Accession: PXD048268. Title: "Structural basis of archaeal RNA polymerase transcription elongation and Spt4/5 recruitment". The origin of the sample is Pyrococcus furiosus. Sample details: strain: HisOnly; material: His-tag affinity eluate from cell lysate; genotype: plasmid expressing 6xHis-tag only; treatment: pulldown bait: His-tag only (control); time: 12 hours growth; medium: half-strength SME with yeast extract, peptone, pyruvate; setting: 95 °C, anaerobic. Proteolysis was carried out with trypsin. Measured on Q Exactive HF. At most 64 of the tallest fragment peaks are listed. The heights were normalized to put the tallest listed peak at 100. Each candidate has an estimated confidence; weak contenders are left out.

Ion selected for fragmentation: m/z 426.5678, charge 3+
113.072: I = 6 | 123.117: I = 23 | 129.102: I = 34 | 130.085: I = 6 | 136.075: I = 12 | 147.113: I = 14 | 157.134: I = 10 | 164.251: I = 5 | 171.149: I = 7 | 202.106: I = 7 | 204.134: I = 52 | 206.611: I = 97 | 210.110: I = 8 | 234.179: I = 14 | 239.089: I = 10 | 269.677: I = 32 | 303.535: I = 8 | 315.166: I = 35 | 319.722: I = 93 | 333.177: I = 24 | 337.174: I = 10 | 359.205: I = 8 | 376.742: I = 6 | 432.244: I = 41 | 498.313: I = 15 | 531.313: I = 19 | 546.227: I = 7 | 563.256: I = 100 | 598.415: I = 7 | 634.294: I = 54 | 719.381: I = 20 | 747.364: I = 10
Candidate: RAGYDALVVEGK (prob. 99%)
Modified residues: none | Molecular formula: C56H92N16O18 | Calculated monoisotopic mass: 1276.6776 Da | Precursor error: +3.1 ppm | Bonds covered: 7 of 11 | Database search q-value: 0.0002 | Residues the ladder does not order: R1-D5
Assignments: y1 (147.113), y2 (204.134), y3 (333.177), y4 (432.244), y5 (531.313), b5 (563.256), b6 (634.294), y1-H2O (129.102), y1-NH3 (130.085), y3-H2O (315.166), b5-NH3 (546.227), immonium Y (136.075)